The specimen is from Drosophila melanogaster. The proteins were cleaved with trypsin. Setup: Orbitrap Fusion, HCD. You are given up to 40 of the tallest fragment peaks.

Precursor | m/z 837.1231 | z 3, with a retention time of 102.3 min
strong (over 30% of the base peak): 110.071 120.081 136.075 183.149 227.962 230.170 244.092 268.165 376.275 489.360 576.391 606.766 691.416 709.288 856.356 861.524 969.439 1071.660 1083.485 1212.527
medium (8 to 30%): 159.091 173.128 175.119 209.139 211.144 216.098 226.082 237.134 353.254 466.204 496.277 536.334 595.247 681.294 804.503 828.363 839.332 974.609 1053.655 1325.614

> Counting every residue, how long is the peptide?
20 residues long.

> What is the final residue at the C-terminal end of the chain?
Lysine, symbol K.

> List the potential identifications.
HVNDENFLNELLPLGLDSLK(+229.16)
How sure: 99%

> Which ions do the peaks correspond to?
110.071	Imm-H
120.081	Imm-F
183.149	internal LP-28
209.139	a2
211.144	internal LP
216.098	internal EN-28
226.082	internal EN-18
230.170	whole tag
237.134	b2
244.092	internal EN
268.165	internal PLG
376.275	y1
466.204	b4
489.360	y2
496.277	internal PLGLD
536.334	y8(2+)
576.391	y3
595.247	b5
606.766	b10(2+)
681.294	a6
691.416	y4
709.288	b6
804.503	y5
828.363	a7
839.332	b7-17
856.356	b7
861.524	y6
969.439	b8
974.609	y7
1053.655	y8-18
1071.660	y8
1083.485	b9
1212.527	b10
1325.614	b11

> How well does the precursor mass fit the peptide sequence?
Expected m/z 837.1215; deviation +1.9 ppm.

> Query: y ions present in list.
y1, y2, y3, y4, y5, y6, y7 and y8.

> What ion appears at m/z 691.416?
That peak, m/z 691.416, is y4: the last 4 residues (DSLK), charge 1+.

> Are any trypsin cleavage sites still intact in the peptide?
No missed sites.